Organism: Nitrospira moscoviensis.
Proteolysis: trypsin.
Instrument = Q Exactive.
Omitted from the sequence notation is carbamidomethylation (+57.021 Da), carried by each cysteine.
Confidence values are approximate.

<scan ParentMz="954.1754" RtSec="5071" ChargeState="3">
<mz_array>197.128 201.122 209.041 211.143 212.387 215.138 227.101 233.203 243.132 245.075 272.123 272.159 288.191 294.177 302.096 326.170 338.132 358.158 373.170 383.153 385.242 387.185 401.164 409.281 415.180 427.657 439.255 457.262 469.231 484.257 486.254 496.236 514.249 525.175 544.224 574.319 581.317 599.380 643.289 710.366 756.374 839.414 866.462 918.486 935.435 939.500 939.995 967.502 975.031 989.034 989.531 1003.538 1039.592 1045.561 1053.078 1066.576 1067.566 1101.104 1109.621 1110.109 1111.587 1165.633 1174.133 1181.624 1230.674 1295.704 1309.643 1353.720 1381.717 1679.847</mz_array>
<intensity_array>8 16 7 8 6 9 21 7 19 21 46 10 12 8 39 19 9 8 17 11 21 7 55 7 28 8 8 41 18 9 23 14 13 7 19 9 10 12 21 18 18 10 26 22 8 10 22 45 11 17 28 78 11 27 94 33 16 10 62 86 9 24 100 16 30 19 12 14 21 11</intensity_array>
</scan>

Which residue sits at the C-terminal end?
Lysine, written K.

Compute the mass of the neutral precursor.
With 1.00728 as the proton mass, (m/z − 1.00728) × 3 = 2859.504 Da.

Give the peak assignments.
581.317 y4+, 710.366 y5+, 866.462 y7+, 967.502 y8+, 484.257 y8++, 1066.576 y9+, 1165.633 y10+, 1353.720 y12+, 1679.847 y15+, 918.486 y16++, 975.031 y17++, 1003.538 y18++, 1053.078 y19++, 1109.621 y20++, 1174.133 y21++, 1230.674 y22++, 272.123 b3+, 401.164 b4+, 514.249 b5+, 643.289 b6+, 756.374 b7+, 574.319 y10-H2O++, 1101.104 y20-NH3++, 383.153 b4-H2O+, 496.236 b5-H2O+, 989.034 b19-H2O++, 989.531 b19-NH3++, 1067.566 b21-NH3++, 373.170 a4+, 486.254 a5+, 201.122 TV internal, 215.138 EI-CO internal, 243.132 EI internal, 245.075 DE internal, 302.096 GDE internal, 358.158 DEI internal, 387.185 TGVE internal, 415.180 GDEI internal

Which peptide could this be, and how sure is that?
VGDEIEIVGLRPTQSTVVTGVEMFRK (near certain, 99%)

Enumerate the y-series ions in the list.
y4, y5, y7, y8, y9, y10, y12, y15, y16, y17, y18, y19, y20, y21 and y22.

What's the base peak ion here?
The annotation at m/z 1174.133 is y21++, which stands for the last 21 residues (EIVGLRPTQSTVVTGVEMFRK), charge 2+.